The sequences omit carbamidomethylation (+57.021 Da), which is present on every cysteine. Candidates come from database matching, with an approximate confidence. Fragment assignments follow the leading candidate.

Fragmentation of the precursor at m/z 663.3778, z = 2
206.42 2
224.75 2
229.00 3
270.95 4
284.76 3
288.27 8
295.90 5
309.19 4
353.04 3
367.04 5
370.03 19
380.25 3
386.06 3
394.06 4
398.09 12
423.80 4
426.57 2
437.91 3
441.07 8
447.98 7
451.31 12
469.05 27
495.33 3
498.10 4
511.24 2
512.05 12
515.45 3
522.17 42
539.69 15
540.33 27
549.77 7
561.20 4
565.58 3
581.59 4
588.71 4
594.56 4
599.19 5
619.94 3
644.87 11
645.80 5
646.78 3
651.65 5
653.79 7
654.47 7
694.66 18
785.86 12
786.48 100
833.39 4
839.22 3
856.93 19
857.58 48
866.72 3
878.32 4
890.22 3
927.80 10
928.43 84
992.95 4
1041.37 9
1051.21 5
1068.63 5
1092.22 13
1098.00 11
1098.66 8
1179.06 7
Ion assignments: 370.03 = a5 | 380.25 = b5-18 | 398.09 = b5 | 441.07 = a6 | 447.98 = y4 | 451.31 = b6-18 | 469.05 = b6 | 522.17 = b7-18 | 540.33 = b7 | 549.77 = y11^2 | 561.20 = y5 | 786.48 = y7 | 857.58 = y8 | 878.32 = b10 | 928.43 = y9 | 1041.37 = y10 | 1098.66 = y11
Putative peptide: AGVGLAAPQIDVSK - very high, 99%
Error: +4.5 ppm | From protein: Peptide deformylase (def, A0A2T5IRD1) | Protein positions: 57-70

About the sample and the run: The sample is from Trichococcus patagoniensis. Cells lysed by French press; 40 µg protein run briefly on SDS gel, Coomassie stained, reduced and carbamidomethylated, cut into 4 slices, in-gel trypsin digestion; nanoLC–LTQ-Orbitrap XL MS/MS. Recorded for this sample: strain: DSM 18806T; material: cells; treatment: growth at 30 °C; extract: French press lysate, in-gel tryptic digest; fraction: gel slice d. Digestion was done with trypsin. The data were collected using CID fragmentation. Fragment masses are of low resolution, good to about 0.5 m/z.